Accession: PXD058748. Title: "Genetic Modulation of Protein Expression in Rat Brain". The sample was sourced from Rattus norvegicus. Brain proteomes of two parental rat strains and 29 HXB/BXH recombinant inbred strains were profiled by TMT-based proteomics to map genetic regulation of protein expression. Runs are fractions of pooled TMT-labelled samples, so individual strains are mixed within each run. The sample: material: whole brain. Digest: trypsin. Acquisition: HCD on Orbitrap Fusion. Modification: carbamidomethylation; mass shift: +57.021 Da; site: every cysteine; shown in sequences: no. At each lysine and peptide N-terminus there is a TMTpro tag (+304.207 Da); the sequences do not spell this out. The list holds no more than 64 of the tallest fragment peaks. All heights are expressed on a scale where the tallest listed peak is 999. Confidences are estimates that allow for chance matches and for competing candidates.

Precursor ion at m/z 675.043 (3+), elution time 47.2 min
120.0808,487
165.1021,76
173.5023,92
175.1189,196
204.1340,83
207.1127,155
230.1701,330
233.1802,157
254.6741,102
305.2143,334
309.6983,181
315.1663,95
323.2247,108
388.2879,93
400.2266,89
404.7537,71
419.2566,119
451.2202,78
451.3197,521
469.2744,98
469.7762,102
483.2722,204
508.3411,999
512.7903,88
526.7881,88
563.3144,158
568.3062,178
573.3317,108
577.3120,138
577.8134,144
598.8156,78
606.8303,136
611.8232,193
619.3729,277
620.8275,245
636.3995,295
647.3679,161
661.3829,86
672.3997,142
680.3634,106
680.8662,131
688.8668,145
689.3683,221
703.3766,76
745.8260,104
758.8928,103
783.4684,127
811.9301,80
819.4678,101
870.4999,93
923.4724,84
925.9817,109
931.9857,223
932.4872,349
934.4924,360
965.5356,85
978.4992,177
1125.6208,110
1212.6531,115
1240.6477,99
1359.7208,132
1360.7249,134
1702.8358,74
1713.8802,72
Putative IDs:
1) REVFESTSFQGK: very strong
Mods: only the fixed ones
Formula: C78[13C]14H145N19[15N]4O27
Calculated mass: 2022.1031 Da
Share of listed intensity explained: 47%
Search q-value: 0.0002
Observed mass: 2022.107 Da
Order not fixed by the main ion series: R1-E5
Identified fragments:
120.0808,imm F
254.6741,y_2 2+
305.2143,intact tag
451.3197,y_1
483.2722,b_5 2+
508.3411,y_2
526.7881,b_6 2+
568.3062,b_7-H2O 2+
573.3317,b_2-NH3
577.3120,b_7 2+
577.8134,b_7 2+ isotope
611.8232,b_8-H2O 2+
619.3729,y_3-NH3
620.8275,b_8 2+
636.3995,y_3
672.3997,b_3-NH3
783.4684,y_4
819.4678,b_4-NH3
870.4999,y_5
965.5356,b_5
1212.6531,a_8
1240.6477,b_8